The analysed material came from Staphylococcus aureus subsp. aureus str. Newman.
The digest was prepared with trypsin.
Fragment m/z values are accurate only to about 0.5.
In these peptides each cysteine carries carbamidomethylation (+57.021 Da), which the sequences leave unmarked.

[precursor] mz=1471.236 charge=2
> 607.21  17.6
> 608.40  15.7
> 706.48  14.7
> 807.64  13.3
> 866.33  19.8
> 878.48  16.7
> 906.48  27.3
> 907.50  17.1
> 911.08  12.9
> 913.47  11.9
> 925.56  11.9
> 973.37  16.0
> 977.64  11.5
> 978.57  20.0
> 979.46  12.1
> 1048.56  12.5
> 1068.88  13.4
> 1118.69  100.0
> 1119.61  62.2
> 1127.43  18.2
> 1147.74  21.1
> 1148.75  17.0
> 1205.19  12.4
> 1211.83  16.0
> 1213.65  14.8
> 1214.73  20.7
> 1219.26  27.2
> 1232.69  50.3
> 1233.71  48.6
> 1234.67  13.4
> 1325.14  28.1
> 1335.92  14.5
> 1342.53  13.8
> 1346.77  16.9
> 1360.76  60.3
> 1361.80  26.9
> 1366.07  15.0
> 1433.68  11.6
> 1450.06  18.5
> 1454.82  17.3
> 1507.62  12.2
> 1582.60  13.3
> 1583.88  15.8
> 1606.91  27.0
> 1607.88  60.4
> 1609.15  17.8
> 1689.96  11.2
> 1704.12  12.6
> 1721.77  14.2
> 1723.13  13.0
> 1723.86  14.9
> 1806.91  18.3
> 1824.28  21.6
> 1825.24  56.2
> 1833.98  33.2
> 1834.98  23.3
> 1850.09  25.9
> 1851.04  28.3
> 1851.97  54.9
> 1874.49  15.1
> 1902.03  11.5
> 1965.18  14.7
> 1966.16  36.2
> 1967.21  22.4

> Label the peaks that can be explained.
706.48 = y6 | 807.64 = y7 | 906.48 = y8 | 1118.69 = y10 | 1232.69 = y11 | 1360.76 = y12 | 1606.91 = y14 | 1850.09 = y16 | 925.56 = y16++ | 878.48 = b7 | 977.64 = b8 | 1214.73 = y11-H2O | 1806.91 = b15-NH3 | 907.50 = y8 13C | 1119.61 = y10 13C | 1233.71 = y11 13C | 1361.80 = y12 13C | 1851.04 = y16 13C

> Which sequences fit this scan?
YLQEICAVDQDFVKNPDVTVEAFLK (confident)

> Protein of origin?
Elongation factor Ts (tsf, A6QGF7), residues 235 to 259.